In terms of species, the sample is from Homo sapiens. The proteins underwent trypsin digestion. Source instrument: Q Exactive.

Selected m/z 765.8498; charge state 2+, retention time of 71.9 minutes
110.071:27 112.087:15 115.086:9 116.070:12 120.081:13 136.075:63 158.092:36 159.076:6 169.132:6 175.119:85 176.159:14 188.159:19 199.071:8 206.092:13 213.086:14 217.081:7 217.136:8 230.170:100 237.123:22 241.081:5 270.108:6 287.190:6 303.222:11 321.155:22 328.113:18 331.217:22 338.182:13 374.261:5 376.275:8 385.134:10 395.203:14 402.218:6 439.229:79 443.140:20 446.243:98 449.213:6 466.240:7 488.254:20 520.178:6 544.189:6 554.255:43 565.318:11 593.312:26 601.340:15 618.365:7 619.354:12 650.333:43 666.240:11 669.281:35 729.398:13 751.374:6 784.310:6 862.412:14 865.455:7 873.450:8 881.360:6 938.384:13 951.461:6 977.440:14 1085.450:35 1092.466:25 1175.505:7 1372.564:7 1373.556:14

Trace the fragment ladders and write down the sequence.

Taking the precursor at m/z 765.8498 with its charge of 2+, we get a neutral mass of 1529.685 Da.

With water plus a proton (19.018) as the starting point, the y ladder from the C-terminus reads:
y1 175.119: +156.101 = R
y2 338.182: +163.063 = Y
y3 439.229: +101.047 = T
y4 554.255: +115.026 = D
y5 669.281: +115.026 = D
y6 784.310: +115.029 = D
y7 881.360: +97.050 = P
y8 938.384: +57.024 = G
y9 1085.450: +147.066 = F
Going from the last y ion to the whole peptide (MH+): 445.24 = possibly D + T, or E + S, after taking off the terminal +229.16

b series from the N-terminal end, starting value H+ (1.007):
b1 331.217: +330.210 = T with the terminal +229.16
b2 446.243: +115.026 = D
b3 593.312: +147.069 = F
b4 650.333: +57.021 = G
b6 862.412: +212.079 = possibly D + P
b7 977.440: +115.028 = D
b8 1092.466: +115.026 = D
The gap from the last b ion to the whole peptide (MH+, less water) is 420.22, which corresponds to a gap (residues unknown)

(+229.16)-TDFGPDDDTYR matches; calculated mass 1529.684 Da.

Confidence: confident
Fragment annotation:
230.170	intact tag
446.243	b2
175.119	y1
439.229	y3
136.075	imm. Y
554.255	y4
650.333	b4
158.092	y1-NH3
1085.450	y9
669.281	y5
593.312	b3
1092.466	b8
331.217	b1
321.155	y2-NH3
443.140	internal PDDD
328.113	internal PDD
112.087	imm. R-NH3
977.440	b7
213.086	internal PD
862.412	b6
938.384	y8
120.081	imm. F
338.182	y2
565.318	a3
303.222	a1
385.134	internal GPDD
199.071	internal DT-H2O
1175.505	b9-H2O
217.081	internal DT
784.310	y6
881.360	y7
270.108	internal GPD
544.189	internal PDDDT